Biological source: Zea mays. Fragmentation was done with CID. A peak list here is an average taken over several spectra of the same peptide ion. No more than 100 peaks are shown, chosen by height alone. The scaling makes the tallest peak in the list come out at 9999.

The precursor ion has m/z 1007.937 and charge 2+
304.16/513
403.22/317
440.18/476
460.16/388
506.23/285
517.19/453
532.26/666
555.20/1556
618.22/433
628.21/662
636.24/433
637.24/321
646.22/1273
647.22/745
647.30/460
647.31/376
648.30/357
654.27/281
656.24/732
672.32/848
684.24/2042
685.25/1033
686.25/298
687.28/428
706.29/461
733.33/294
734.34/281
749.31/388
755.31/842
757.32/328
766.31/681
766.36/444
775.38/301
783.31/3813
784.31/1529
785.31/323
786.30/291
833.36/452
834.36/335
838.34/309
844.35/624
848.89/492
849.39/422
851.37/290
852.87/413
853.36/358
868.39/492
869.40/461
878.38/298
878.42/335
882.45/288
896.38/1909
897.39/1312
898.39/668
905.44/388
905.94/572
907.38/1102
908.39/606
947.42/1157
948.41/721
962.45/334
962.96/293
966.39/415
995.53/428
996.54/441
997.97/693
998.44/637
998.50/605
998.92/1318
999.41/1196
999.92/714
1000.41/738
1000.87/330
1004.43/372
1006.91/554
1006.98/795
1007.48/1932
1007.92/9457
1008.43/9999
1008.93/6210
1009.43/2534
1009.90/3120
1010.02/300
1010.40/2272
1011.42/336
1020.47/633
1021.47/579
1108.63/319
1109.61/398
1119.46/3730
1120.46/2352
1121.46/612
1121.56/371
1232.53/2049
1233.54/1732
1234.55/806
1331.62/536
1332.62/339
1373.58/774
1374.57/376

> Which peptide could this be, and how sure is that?
YFEDEVLN(deam)GNWDEVER
Probability: 99%

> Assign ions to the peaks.
304.16 [y2]; 403.22 [y3]; 532.26 [y4]; 647.30 [y5]; 833.36 [y6]; 947.42 [y7]; 1004.43 [y8]; 1119.46 [y9]; 1232.53 [y10]; 1331.62 [y11]; 852.87 [y14 2+]; 440.18 [b3]; 555.20 [b4]; 684.24 [b5]; 783.31 [b6]; 896.38 [b7]; 1011.42 [b8]; 844.35 [y14-NH3 2+]; 878.38 [b7-H2O]; 656.24 [a5]; 755.31 [a6]; 868.39 [a7]; 998.92 [precursor-H2O 2+]; 1007.92 [precursor 2+]; 648.30 [y5 M+1]; 685.25 [b5 M+1]; 686.25 [b5 M+2]; 784.31 [b6 M+1]; 785.31 [b6 M+2]; 786.30 [b6 M+3]; 834.36 [y6 M+1]; 853.36 [y14 2+ M+1]; 869.40 [a7 M+1]; 897.39 [b7 M+1]; 898.39 [b7 M+2]; 948.41 [y7 M+1]; 999.41 [precursor-H2O 2+ M+1]; 999.92 [precursor-H2O 2+ M+2]; 1000.41 [precursor-H2O 2+ M+3]; 1008.43 [precursor 2+ M+1]; 1008.93 [precursor 2+ M+2]; 1009.43 [precursor 2+ M+3]; 1120.46 [y9 M+1]; 1121.46 [y9 M+2]; 1233.54 [y10 M+1]; 1234.55 [y10 M+2]; 1332.62 [y11 M+1]

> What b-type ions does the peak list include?
b3, b4, b5, b6, b7 and b8.